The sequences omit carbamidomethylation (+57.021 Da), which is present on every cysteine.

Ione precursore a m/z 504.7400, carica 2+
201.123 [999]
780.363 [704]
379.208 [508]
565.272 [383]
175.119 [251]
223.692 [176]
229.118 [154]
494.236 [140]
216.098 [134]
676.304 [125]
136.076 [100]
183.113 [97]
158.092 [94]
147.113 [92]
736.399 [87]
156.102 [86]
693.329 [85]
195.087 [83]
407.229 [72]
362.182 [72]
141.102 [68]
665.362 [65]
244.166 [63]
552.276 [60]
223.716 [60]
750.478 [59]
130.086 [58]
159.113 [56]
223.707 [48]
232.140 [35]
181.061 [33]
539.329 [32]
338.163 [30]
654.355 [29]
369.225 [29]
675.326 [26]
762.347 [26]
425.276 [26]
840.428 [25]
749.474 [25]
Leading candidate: DISQADFGR
Match confidence: 0.99
Modifications: none; Chemical formula: C42H65N13O16; Calculated mass: 1007.4672 Da; Intensity explained: 71%; Precursor neutral mass: 1007.465 Da; Order not fixed by the main ion series: D1-I2
Identified fragments:
| m/z | ion |
|---|---|
| 201.12 | a_2 |
| 780.36 | y_7 |
| 379.21 | y_3 |
| 565.27 | y_5 |
| 175.12 | y_1 |
| 229.12 | b_2 |
| 494.24 | y_4 |
| 216.10 | internal SQ |
| 676.30 | y_6-NH3 |
| 158.09 | y_1-NH3 |
| 693.33 | y_6 |
| 362.18 | y_3-NH3 |
| 232.14 | y_2 |
| 338.16 | y_6-H2O^2+ |
| 675.33 | y_6-H2O |
| 762.35 | y_7-H2O |

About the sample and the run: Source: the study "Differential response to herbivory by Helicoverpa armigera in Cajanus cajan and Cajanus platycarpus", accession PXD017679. Taxonomy: Cajanus cajan. The sample: material: leaf. Digestion enzyme: trypsin. Instrument for these spectra: Q Exactive HF.